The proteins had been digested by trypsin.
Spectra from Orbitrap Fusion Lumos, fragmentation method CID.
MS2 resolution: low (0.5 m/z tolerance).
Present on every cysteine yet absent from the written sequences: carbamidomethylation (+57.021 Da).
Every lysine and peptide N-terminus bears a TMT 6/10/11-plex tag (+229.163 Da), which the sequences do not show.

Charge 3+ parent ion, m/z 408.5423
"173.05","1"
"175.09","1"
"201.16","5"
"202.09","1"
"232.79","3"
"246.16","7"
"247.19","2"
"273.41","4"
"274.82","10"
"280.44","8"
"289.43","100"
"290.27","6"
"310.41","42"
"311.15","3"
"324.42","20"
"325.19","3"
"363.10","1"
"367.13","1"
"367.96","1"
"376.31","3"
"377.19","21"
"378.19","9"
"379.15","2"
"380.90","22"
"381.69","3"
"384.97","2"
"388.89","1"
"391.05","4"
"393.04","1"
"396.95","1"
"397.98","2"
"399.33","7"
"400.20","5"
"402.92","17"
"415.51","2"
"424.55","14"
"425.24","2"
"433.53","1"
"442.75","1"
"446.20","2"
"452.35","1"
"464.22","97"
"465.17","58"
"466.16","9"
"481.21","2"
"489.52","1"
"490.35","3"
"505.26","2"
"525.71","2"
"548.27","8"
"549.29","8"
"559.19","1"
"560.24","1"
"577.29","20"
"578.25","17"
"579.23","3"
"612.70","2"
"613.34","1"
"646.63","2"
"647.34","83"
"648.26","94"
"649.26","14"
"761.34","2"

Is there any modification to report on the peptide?
Yes, this peptide carries oxidation on M1.

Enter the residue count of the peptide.
Residue count: 8.

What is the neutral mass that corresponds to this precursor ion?
1222.605 Da, calculated as (m/z − 1.00728) × 3.

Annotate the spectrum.
y4++ at 280.44, b1+ at 377.19, y6++ at 380.90, y7++ at 424.55, b2+ at 464.22

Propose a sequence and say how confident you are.
M(ox)SNSRNNR
Conf.: very strong

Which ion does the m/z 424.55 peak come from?
mz=424.55; ion=y7++; description=the last 7 residues (SNSRNNR), charge 2+